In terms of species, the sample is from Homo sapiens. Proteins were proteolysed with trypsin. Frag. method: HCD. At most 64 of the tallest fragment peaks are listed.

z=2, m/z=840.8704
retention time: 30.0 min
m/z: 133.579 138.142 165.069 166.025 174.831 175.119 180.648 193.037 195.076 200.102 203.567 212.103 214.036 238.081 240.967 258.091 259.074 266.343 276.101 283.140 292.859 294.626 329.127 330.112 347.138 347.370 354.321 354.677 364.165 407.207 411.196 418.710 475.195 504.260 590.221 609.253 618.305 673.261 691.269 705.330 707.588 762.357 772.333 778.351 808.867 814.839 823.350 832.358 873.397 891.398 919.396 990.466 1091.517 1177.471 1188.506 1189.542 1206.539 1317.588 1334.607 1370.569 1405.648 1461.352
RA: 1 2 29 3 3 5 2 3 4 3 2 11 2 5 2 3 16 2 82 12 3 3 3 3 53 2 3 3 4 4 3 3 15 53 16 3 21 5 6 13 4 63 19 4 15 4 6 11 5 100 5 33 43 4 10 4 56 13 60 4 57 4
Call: M[Oxidation]QAQDTVEGSNPTMR 0.99
Formula: C65H109N21O27S2
Calculated mass: 1679.7243 Da
Source protein: Mitochondrial carrier protein SCaMC-3L (SLC25A41, Q8N5S1)
Position in protein: 310-324
Observed mass: 1679.726 Da
Order not fixed by the main ion series: M1-Q2, T13-M14
Peak assignments: 175.12 [y1] | 200.10 [int QA] | 212.10 [b2-64] | 258.09 [b2-18] | 259.07 [b2-17] | 276.10 [b2] | 283.14 [b3-64] | 329.13 [b3-18] | 330.11 [b3-17] | 347.14 [b3] | 407.21 [y3] | 411.20 [b4-64] | 475.20 [b4] | 504.26 [y4] | 590.22 [b5] | 618.31 [y5] | 673.26 [b6-18] | 691.27 [b6] | 705.33 [y6] | 762.36 [y7] | 772.33 [b7-18] | 808.87 [p-64^2] | 832.36 [p-17^2] | 873.40 [y8-18] | 891.40 [y8] | 990.47 [y9] | 1091.52 [y10] | 1177.47 [b11] | 1206.54 [y11] | 1317.59 [y12-17] | 1334.61 [y12] | 1405.65 [y13]